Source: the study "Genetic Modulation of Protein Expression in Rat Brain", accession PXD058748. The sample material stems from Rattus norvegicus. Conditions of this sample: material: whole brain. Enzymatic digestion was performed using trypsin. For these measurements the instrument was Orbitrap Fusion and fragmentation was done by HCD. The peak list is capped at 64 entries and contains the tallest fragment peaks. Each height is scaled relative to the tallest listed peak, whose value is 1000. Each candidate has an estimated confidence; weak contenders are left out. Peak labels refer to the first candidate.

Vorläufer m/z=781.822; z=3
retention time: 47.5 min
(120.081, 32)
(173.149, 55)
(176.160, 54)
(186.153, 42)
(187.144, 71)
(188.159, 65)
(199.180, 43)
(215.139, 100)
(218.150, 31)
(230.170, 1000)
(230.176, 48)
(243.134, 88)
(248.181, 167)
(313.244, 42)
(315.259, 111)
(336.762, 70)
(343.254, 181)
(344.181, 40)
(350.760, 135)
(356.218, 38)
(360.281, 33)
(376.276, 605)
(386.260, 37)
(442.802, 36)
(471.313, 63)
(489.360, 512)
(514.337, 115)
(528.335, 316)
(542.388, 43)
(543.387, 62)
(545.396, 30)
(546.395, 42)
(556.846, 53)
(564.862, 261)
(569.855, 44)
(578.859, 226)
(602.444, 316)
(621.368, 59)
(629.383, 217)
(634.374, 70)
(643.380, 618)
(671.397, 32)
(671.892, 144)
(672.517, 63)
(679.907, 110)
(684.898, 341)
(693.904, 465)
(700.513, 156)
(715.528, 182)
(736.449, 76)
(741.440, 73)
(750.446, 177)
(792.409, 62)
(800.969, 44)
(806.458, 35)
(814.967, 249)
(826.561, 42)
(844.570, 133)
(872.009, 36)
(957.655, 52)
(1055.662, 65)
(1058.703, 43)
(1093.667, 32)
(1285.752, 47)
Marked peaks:
187.144 int TL-CO
215.139 int TL
230.170 tag ion
243.134 int LE
315.259 a1+
343.254 b1+
344.181 int ETL
350.760 b2++
356.218 int LEL
376.276 y1+
442.802 b4++
471.313 b5++
489.360 y2+
528.335 b6++
569.855 b7-H2O++
578.859 b7++
602.444 y3+
634.374 b8-H2O++
643.380 b8++
672.517 a2+
684.898 b9-H2O++
693.904 b9++
700.513 b2+
715.528 y4+
741.440 b10-H2O++
750.446 b10++
806.458 b11-NH3++
814.967 b11++
826.561 y5-H2O+
844.570 y5+
957.655 y6+
1055.662 b6+
1058.703 y7+
1285.752 b8+
Proposed peptide: [+229.1629]-IK[+229.1629]PSGNTETLELLLK[+229.1629] (very strong)
PTMs: a TMT 6/10/11-plex tag on the N-terminus, a TMT 6/10/11-plex tag on K2 and a TMT 6/10/11-plex tag on K15
Molecular formula: C98[13C]12H190N21[15N]3O30
Calculated monoisotopic mass: 2342.4393 Da
Matched intensity: 76%
Cleavages seen: 13 of 14
Observed mass: 2342.444 Da
Stretches of unproven order: P3-S4